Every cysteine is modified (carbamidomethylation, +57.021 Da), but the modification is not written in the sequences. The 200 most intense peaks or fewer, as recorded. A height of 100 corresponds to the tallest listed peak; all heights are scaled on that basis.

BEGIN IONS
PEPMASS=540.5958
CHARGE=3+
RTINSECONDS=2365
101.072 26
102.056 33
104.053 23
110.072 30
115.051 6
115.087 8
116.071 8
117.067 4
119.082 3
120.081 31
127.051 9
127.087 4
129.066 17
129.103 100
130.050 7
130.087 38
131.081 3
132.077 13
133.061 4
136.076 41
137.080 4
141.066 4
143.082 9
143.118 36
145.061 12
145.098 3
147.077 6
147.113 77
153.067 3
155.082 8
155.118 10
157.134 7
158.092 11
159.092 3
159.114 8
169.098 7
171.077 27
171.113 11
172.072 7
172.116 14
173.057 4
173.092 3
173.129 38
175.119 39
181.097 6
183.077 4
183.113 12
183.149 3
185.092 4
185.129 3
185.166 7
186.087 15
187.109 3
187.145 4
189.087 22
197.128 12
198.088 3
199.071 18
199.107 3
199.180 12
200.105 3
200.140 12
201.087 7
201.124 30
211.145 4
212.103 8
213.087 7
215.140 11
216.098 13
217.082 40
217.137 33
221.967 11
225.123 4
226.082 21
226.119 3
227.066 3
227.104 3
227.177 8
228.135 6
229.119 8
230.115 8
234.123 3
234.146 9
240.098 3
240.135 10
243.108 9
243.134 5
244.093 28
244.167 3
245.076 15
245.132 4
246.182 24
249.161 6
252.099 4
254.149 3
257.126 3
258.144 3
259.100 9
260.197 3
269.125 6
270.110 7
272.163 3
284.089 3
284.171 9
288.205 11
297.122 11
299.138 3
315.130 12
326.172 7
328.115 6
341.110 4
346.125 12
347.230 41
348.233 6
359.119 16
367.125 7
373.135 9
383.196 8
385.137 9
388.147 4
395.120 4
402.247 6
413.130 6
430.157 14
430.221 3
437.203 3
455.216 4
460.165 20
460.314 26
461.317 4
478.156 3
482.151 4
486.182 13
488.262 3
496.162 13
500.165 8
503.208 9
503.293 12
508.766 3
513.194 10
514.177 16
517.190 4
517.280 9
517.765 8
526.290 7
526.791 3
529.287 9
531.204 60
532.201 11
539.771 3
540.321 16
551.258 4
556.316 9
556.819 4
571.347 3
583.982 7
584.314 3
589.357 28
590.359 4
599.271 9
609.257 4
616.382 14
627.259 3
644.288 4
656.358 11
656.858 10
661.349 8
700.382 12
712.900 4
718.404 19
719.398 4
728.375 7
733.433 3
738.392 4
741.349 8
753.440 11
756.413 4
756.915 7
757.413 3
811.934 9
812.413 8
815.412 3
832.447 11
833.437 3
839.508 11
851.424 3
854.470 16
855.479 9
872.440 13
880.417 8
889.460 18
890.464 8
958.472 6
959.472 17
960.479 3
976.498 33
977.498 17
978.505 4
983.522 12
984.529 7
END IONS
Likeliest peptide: TDENALSGNEELTVK
Assignment confidence: near certain
Not ruled out: n/a
Mods: none; Elemental formula: C66H110N18O29; Calculated monoisotopic mass: 1618.7686 Da; Error: -1.9 ppm; Matched intensity: 38%; Bond coverage: 13 of 14; Protein: Endoplasmin (HSP90B1, P14625); Protein positions: 121-135; Organism: Homo sapiens; Precursor neutral mass: 1618.766 Da; Residues the ladder does not order: T1-D2
Marked peaks:
- y1, 147.113
- y2, 246.182
- y3, 347.230
- y4, 460.314
- y5, 589.357
- y6, 718.404
- y7, 832.447
- y8, 889.460
- y9, 976.498
- b2, 217.082
- b3, 346.125
- b4, 460.165
- b5, 531.204
- b6, 644.288
- y1-H2O, 129.103
- y1-NH3, 130.087
- y5-H2O, 571.347
- y6-H2O, 700.382
- y7-NH3, 815.412
- y8-NH3, 872.440
- y9-NH3, 959.472
- b2-H2O, 199.071
- b3-H2O, 328.115
- b5-H2O, 513.194
- b5-NH3, 514.177
- b6-NH3, 627.259
- a2, 189.087
- a5, 503.208
- internal LSG-H2O, 240.135
- internal ALS-H2O, 254.149
- internal LSG, 258.144
- internal ALS, 272.163
- internal ENA-H2O, 297.122
- internal ENA, 315.130
- internal DEN-H2O, 341.110
- internal DEN, 359.119
- internal NEE, 373.135
- internal SGNE, 388.147
- internal DENA, 430.157
- immonium E, 102.056
- y3 13C, 348.233
- y4 13C, 461.317
- y5 13C, 590.359
- y8 13C, 890.464
- y9-NH3 13C, 960.479
- y9 13C, 977.498
- y9 13C2, 978.505

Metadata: The sample material stems from Homo sapiens. Experimental condition: material: liver tissue; method: LC-MS/MS, Q Exactive HF. These are HCD spectra.